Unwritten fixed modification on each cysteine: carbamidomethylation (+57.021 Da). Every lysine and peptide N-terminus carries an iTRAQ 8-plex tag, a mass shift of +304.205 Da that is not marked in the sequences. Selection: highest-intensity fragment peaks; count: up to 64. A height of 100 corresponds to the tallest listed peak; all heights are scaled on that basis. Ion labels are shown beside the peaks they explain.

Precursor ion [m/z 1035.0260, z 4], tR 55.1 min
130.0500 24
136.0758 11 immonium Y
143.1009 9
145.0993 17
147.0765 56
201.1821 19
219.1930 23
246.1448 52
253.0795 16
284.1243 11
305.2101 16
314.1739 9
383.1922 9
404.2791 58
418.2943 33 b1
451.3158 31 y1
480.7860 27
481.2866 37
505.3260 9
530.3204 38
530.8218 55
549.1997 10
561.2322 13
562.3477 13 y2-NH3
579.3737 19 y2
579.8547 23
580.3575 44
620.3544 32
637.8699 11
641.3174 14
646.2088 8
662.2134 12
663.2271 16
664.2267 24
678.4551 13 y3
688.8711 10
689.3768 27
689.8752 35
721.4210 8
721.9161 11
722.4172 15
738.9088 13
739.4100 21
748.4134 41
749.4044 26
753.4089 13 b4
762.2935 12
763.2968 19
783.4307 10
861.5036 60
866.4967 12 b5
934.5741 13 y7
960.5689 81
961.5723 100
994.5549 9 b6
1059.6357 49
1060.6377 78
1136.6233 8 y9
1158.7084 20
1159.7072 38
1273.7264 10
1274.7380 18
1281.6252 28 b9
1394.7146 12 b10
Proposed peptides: {"IYGDIQDGDLLATANSFDPVGNLGSYSDGGAAVQK": "90%"}
Elemental formula: C167[13C]14H282N46[15N]2O62 | Calculated monoisotopic mass: 4136.0800 Da | Share of listed intensity explained: 13%

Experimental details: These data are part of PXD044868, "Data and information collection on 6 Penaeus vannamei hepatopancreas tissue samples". The sample was obtained from Penaeus vannamei. Digestion enzyme: trypsin. Acquisition instrument: Q Exactive HF.